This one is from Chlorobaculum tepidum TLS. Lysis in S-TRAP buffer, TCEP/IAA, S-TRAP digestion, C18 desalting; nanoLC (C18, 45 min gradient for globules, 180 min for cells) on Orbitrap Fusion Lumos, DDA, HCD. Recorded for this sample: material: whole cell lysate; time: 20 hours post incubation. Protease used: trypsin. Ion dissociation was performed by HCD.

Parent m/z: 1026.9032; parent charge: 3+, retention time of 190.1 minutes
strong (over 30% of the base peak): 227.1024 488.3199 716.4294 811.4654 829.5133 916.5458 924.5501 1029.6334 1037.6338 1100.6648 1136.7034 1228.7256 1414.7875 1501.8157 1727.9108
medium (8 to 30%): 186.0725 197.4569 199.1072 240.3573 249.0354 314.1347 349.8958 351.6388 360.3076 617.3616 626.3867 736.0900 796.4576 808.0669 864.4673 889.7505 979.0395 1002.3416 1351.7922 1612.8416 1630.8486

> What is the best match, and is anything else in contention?
1) KLGVDINALLVSQPESGEQALSIVETLVR (very high, 99%)

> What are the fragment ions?
488.3199 y4+; 617.3616 y5+; 716.4294 y6+; 829.5133 y7+; 916.5458 y8+; 1029.6334 y9+; 1100.6648 y10+; 1228.7256 y11+; 1414.7875 y13+; 1501.8157 y14+; 1630.8486 y15+; 1727.9108 y16+; 864.4673 y16++; 626.3867 b6+; 811.4654 b8+; 924.5501 b9+; 1037.6338 b10+; 1136.7034 b11+; 1351.7922 b13+; 1612.8416 y15-H2O+; 199.1072 int PE-CO; 227.1024 int PE; 314.1347 int PES

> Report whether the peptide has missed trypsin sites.
It contains 1, located after K1.

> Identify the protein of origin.
Protein RecA (recA, O52393), residues 119 to 147.